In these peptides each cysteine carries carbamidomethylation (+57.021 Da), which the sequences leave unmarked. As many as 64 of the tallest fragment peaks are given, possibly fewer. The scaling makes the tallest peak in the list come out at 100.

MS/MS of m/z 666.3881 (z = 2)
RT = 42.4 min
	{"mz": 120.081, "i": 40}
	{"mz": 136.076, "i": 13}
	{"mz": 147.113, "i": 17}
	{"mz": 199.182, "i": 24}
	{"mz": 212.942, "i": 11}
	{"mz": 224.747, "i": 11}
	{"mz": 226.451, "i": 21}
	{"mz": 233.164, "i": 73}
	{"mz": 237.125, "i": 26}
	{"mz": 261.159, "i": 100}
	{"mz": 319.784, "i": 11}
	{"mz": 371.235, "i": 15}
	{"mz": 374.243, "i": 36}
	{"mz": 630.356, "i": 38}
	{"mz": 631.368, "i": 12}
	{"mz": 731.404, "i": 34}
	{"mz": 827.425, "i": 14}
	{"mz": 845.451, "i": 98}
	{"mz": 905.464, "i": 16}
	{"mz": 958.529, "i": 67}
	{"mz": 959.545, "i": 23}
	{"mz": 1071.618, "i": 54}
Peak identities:
m/z 371.235: y3
m/z 630.356: y6
m/z 731.404: y7
m/z 845.451: y8
m/z 958.529: y9
m/z 1071.618: y10
m/z 261.159: b2
m/z 374.243: b3
m/z 233.164: a2
m/z 120.081: imm. F
Best match: FLLLNTGTTPVR
Reliability: 99%
Could also be: nothing close
Modifications: none; Molecular formula: C61H102N16O17; Theoretical neutral mass: 1330.7609 Da; Error: +0.6 ppm; Share of listed intensity explained: 74%; Backbone bonds with an ion: 6 of 11; Cleavage: one end was not made by the enzyme

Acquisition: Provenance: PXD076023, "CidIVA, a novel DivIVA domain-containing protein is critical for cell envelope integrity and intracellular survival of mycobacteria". Sample details: organism: Mycobacterium smegmatis; material: cell lysate immunoprecipitate; treatment: anti-FLAG pull-down; time: 12 h growth. Protein digestion was performed with trypsin. MS instrument: orbitrap | fragmentation: HCD.